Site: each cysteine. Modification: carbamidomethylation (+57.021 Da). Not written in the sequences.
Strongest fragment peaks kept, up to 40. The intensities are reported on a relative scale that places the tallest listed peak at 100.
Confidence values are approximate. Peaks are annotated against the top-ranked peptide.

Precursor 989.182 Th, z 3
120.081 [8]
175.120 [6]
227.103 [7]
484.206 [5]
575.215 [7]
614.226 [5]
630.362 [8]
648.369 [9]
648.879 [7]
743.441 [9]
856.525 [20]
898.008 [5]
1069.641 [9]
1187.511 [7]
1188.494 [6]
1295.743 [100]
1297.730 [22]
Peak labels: y1 +R 175.120; y5 630.362; y6 +L 743.441; y7 +L 856.525; y10 +GGV 1069.641; y12 +PE 1295.743; y12(2+) 648.369; b5 575.215; b11 1187.511; b6-18 614.226; internal PE 227.103
Leading candidate: ADDCIGPEVETLVASLPEGGVLLLENVR (confidence 90%)
Theoretical neutral mass: 2964.5114 Da; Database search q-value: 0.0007; Residues the ladder does not order: A1-I5, G6-T11, L12-L16, P17-E18, G19-V21, L24-V27

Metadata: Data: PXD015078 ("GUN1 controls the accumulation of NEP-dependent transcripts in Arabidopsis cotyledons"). The sample material stems from Arabidopsis thaliana. Experimental condition: strain: Col-0; genotype: wild type; material: seedlings (cotyledons); treatment: none (no lincomycin); time: 6 days after sowing; extract: soluble protein fraction. Digestion protease: trypsin. Acquisition instrument: Q Exactive.